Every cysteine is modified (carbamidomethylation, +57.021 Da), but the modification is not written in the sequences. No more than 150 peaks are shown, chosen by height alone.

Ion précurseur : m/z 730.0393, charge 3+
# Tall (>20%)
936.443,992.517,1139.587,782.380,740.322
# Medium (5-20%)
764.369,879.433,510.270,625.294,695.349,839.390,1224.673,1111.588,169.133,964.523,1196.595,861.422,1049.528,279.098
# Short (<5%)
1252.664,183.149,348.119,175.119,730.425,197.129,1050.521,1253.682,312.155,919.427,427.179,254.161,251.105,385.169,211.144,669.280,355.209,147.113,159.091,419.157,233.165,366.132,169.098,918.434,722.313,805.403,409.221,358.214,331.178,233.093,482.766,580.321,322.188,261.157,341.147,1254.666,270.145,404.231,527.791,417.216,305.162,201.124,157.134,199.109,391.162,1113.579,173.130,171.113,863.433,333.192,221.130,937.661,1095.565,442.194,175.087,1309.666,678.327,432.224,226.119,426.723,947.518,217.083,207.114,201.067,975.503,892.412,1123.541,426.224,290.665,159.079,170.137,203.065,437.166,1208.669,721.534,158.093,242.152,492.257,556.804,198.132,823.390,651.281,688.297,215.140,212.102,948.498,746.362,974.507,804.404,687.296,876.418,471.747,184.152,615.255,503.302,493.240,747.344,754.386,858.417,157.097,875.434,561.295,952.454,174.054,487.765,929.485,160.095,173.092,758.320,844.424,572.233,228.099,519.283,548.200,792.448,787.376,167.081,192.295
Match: RPTPQDSPIFLPVDDTSFR
Match probability: 0.99
Monoisotopic mass: 2187.0960 Da
Precursor mass error: +0.0 ppm
Explained intensity: 81%
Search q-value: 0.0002
From protein: Fatty acid synthase (FASN, P49327)
Precursor neutral mass: 2187.096 Da
Peak annotations:
y1-17	158.093
internal PV-28	169.133
internal PV-28 iso1	170.137
internal PT-28	171.113
y1	175.119
internal PI-28	183.149
internal PI-28 iso1	184.152
internal PV	197.129
internal PV iso1	198.132
internal PT	199.109
internal DS	203.065
internal PI	211.144
internal DT	217.083
internal PQ	226.119
b2	254.161
b5^2	290.665
y2-17	305.162
internal PVD	312.155
y2	322.188
internal PQD	341.147
b3	355.209
internal PIF	358.214
y3	409.221
internal TPQD	442.194
y4-18	492.257
y4-17	493.240
y4	510.270
b10-18^2	561.295
b5	580.321
y5	625.294
b6-17	678.327
b6	695.349
y6-18	722.313
y6	740.322
a7	754.386
b7-18	764.369
b7	782.380
y7	839.390
b8-18	861.422
b8	879.433
y8-18	918.434
y8	936.443
a9	964.523
b9-18	974.507
b9-18 iso1	975.503
b9	992.517
y9	1049.528
a10	1111.588
b10	1139.587
y10	1196.595
a11	1224.673
b11	1252.664

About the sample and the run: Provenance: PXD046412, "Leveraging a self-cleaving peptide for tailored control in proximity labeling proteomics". The sample analysed here came from Homo sapiens. The study tests a T2A self-cleaving peptide and a non-cleavable mutant as matched controls for TurboID proximity labeling, so that the protein of interest is present in both experimental and control setups. It is applied to find interactors of the glucocorticoid receptor and the SARS-CoV-2 nucleocapsid and NSP7 proteins in doxycycline-inducible human cells. Sample conditions: material: cells; extract: streptavidin pull-down of biotinylated proteins. The sample was digested using trypsin. The instrument was Q Exactive HF. Note that fragments of known charge are reported as if singly charged.